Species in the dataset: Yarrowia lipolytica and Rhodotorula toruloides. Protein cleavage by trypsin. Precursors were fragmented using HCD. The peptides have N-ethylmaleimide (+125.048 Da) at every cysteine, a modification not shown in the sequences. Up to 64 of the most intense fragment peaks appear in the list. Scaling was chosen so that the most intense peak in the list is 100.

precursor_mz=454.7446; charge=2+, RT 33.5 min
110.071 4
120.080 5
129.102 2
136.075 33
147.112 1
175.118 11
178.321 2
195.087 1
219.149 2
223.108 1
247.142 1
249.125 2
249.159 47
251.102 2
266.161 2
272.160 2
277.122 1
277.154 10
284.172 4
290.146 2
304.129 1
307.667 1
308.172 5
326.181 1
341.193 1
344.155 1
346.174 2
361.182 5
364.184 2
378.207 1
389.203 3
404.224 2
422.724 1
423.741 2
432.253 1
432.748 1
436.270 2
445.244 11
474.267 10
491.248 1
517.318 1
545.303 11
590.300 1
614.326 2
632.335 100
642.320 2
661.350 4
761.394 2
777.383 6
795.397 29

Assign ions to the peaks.
175.12: y1+
290.15: y2+
361.18: y3+
474.27: y4+
545.30: y5+
632.34: y6+
795.40: y7+
277.15: b2+
364.18: b3+
344.16: y3-NH3+
614.33: y6-H2O+
307.67: y6-H2O++
777.38: y7-H2O+
346.17: b3-H2O+
249.16: a2+
223.11: internal YS-CO
251.10: internal YS
272.16: internal SAL
136.08: Y immonium

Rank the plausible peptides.
IYSALADR [very strong, 99%]

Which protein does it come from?
RHTO0S12e04192g1_1 (RHTO0S_12e04192g, A0A061BAM3, Rhodotorula toruloides), residues 778 to 785; it is shared, with other genes numbering 2.